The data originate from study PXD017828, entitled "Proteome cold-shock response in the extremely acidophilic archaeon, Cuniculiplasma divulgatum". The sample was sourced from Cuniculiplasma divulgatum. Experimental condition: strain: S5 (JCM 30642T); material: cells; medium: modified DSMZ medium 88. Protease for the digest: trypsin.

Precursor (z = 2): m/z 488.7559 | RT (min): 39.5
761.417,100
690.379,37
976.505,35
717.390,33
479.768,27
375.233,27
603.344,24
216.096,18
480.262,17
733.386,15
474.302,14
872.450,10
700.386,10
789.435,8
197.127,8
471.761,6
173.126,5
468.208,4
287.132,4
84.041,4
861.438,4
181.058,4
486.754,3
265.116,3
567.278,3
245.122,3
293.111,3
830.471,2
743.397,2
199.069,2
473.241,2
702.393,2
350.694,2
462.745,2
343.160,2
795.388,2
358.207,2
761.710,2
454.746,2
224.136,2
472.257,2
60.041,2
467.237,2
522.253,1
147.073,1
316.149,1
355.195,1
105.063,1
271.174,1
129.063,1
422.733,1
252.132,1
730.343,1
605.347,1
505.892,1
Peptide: SQASLDSIR - very high, 99%
Formula: C39H69N13O16; Precursor error: -1.3 ppm; Intensity explained: 57%
Ions assigned:
761.417	y7
690.379	y6
976.505	parent
375.233	y3
603.344	y5
216.096	b2
872.450	y8-NH3
287.132	b3
743.397	y7-H2O
199.069	b2-NH3
473.241	y4-NH3
358.207	y3-NH3
472.257	y4-H2O
316.149	internal-SLD
271.174	y2-NH3